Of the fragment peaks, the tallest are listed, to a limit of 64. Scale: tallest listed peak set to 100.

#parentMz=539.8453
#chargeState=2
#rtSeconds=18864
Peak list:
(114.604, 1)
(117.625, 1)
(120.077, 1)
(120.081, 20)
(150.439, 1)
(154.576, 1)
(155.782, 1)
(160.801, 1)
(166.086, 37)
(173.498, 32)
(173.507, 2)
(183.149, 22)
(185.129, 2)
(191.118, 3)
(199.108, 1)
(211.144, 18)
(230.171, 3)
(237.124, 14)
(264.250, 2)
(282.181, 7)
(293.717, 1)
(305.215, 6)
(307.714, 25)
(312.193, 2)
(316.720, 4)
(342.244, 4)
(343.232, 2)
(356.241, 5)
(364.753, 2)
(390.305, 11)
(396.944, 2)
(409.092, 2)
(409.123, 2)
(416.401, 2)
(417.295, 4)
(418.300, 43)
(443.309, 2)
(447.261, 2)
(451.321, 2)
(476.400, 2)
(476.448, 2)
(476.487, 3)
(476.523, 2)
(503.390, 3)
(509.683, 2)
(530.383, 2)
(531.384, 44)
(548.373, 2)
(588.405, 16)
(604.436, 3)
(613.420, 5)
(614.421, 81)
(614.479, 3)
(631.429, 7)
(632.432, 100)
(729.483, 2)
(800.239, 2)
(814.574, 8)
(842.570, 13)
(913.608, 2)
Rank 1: (+304.21)-LLGVLM(+15.99)L (leaning, 80%)
Labelled peaks: intact tag at 305.215, a(1) at 390.305, b(1) at 418.300, a(2) at 503.390, b(2) at 531.384, b(3) at 588.405

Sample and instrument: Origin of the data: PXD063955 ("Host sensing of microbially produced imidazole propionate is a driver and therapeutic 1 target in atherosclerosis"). Species sampled: Mus musculus. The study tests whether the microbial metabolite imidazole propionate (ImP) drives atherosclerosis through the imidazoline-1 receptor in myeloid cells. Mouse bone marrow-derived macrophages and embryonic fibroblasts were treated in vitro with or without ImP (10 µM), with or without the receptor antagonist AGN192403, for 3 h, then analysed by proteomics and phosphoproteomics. Cleaved with trypsin. For these measurements the instrument was Orbitrap Fusion and fragmentation was done by HCD.